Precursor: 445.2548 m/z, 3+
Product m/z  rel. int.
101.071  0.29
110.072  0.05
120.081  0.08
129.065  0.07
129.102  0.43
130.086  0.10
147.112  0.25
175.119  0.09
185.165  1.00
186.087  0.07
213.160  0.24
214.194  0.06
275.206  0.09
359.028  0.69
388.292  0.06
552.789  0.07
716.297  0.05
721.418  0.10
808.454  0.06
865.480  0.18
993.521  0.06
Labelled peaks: imm. Q = 101.071, imm. F = 120.081, int. GA = 129.065, y1-18 = 129.102, y1-17 = 130.086, y1 = 147.112, a2 = 185.165, int. QG = 186.087, b2 = 213.160, y2 = 275.206, y3 = 388.292, y11-17^2 = 552.789, y6 = 721.418, y7 = 808.454, y8 = 865.480, y10 = 993.521
First choice: VIQGAGSGEFLKK, firm, 99%
PTMs: none
Chemical formula: C60H100N16O18
Intensity explained: 77%
Order taken from the database: V1-I2, G4-A5, G8-F10

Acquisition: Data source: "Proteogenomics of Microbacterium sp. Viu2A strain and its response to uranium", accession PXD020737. Taxon: Microbacterium sp. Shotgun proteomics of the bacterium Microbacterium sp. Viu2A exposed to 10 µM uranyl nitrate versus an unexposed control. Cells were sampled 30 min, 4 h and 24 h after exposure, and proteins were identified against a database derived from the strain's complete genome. Sample conditions: strain: Viu2A. Enzymatic digestion was performed using trypsin. Instrument: Q Exactive HF.